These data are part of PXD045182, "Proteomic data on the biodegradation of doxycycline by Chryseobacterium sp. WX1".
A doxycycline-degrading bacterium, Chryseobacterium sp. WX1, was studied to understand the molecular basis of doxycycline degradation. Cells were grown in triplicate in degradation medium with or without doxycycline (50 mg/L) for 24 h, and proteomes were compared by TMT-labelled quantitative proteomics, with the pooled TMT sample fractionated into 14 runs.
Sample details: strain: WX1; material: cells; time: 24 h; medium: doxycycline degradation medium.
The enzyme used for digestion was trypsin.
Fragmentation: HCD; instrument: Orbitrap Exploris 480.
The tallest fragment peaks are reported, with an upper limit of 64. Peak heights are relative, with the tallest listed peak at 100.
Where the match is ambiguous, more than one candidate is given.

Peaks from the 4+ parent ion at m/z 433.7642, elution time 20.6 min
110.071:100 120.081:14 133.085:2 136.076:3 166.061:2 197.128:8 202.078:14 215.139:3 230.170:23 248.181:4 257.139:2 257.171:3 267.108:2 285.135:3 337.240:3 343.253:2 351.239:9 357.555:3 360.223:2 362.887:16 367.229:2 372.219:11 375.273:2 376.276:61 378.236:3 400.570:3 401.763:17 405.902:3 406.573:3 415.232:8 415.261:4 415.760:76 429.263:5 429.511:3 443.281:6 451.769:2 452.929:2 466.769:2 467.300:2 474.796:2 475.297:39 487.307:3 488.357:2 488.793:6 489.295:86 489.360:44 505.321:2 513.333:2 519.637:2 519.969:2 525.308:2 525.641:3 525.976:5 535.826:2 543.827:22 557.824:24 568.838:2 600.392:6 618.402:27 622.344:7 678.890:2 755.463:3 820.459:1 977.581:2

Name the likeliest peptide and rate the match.
(tmt)-NK(tmt)EFHELK(tmt)
P(correct): 99%

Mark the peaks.
imm. H (110.07) | imm. F (120.08) | cleaved tag (230.17) | int. FH-CO (257.14) | int. HE (267.11) | int. FH (285.14) | b2^2 (351.24) | b5^3 (372.22) | y1 (376.28) | y4^2 (378.24) | b6^3 (415.23) | b3^2 (415.76) | precursor-H2O^4 (429.26) | precursor-NH3^4 (429.51) | y5^2 (451.77) | b7^3 (452.93) | int. K(tmt)E (487.31) | b4^2 (489.30) | y2 (489.36) | b5^2 (557.82) | y3-H2O (600.39) | y3 (618.40) | b6^2 (622.34) | b7^2 (678.89) | y4 (755.46) | b4 (977.58)

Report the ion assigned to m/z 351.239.
m/z 351.239 = b2^2; the first 2 residues (NK), charge 2+.